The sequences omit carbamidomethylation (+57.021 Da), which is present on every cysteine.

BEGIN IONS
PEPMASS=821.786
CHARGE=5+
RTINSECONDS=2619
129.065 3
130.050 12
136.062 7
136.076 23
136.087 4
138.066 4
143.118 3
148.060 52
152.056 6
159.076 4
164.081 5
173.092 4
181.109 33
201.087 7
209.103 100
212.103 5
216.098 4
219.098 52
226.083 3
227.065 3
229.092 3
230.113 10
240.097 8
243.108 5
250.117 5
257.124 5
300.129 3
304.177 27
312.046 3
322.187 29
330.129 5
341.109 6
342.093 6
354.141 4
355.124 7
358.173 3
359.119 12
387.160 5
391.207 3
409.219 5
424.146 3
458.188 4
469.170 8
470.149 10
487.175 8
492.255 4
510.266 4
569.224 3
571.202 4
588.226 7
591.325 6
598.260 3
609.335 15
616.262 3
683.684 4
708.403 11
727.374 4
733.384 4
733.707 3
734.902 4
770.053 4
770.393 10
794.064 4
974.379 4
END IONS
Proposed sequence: HAISTVVPSRPVSHHSNTGTNQAGTNYSGGNATQQDDVAE
Estimated probability: 90%
Mods: none
Chemical formula: C168H262N56O65
Bond coverage: 11 of 39
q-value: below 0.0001
From protein: RNA-binding protein Hfq (hfq, B4F266)
Species: Proteus mirabilis
Neutral mass: 4103.894 Da
Assigned peaks:
148.060  y1
219.098  y2
209.103  b2
322.187  b3
409.219  b4
510.266  b5
609.335  b6
708.403  b7
734.902  b14++
727.374  b21+++
770.053  b22+++
130.050  y1-H2O
201.087  y2-H2O
304.177  b3-H2O
391.207  b4-H2O
492.255  b5-H2O
591.325  b6-H2O
181.109  a2
129.065  internal AG
159.076  internal TG
173.092  internal AT
212.103  internal TQ-H2O
216.098  internal NT
229.092  internal GGN
230.113  internal TQ
243.108  internal NQ
257.124  internal QQ
300.129  internal GGNA
330.129  internal DDV
358.173  internal TQQ
359.119  internal QDD
458.188  internal QDDV
487.175  internal QQDD
136.076  immonium Y
770.393  b22+++ isotope

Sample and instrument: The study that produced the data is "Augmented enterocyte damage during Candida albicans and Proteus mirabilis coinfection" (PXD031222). Species listed for the study: Candida albicans and Proteus mirabilis HI4320. The sample: strain: HI4320; medium: KBM cell culture medium; treatment: none (unconditioned medium); time: 5 h. The proteins underwent trypsin digestion. MS instrument: Q Exactive HF.